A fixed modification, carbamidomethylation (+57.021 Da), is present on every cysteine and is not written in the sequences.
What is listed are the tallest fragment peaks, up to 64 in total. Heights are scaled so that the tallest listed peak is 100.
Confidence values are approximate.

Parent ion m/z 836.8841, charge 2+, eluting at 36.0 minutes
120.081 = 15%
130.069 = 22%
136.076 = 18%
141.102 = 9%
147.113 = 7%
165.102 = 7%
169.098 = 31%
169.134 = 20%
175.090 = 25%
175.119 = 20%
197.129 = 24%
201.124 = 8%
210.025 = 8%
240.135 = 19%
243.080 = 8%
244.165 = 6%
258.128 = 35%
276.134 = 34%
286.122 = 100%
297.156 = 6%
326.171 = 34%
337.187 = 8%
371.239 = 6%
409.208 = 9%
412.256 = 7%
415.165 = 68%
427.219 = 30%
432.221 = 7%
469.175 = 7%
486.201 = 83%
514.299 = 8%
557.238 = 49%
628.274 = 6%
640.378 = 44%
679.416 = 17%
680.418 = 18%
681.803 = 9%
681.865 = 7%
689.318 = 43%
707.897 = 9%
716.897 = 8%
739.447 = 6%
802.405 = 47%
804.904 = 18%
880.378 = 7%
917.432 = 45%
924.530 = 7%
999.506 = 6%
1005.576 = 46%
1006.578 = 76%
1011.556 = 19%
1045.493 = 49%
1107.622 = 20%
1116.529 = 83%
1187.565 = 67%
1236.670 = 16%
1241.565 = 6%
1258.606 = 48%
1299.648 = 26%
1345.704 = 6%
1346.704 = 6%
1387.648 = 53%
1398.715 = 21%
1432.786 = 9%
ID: (+26)-MQEAAAQDLGAEQER [85%]
Theoretical neutral mass: 1671.7522 Da | Intensity explained: 52% | Bond coverage: 10 of 14 | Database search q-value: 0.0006 | Protein: ATP synthase subunit b (atpF, P27181) | Location: 121-135 | Species: Synechocystis sp. | Residues whose order the peaks leave open: M1-Q2, G10-E12, Q13-E14
Marked peaks: {"130.069": "a1", "175.119": "y1", "258.128": "a2", "286.122": "b2", "415.165": "b3", "432.221": "y3", "469.175": "b4-NH3", "486.201": "b4", "557.238": "b5", "628.274": "b6", "689.318": "y6", "802.405": "y7", "917.432": "y8", "1045.493": "y9", "1116.529": "y10", "1187.565": "y11", "1258.606": "y12", "1387.648": "y13"}

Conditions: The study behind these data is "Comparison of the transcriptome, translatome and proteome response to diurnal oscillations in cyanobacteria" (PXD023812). The sample material stems from Synechocystis sp. PCC 6803 substr. GT-I. Bead-beating lysis in 8 M urea/TEAB, DTT/CAA reduction-alkylation, Lys-C then trypsin digestion, C18 Sep-Pak cleanup; nanoLC on 50 cm C18 column, 90 min gradient, Q Exactive HF data-dependent Top 8 acquisition. Recorded for this sample: strain: PCC 6803 substrain GT-I; material: cells; medium: BG-11; setting: turbidostat photobioreactor, artificial day-night light regime, 7% CO2. Protein digestion was performed with trypsin. The measurements used Q Exactive HF as the mass spectrometer and HCD for fragmentation.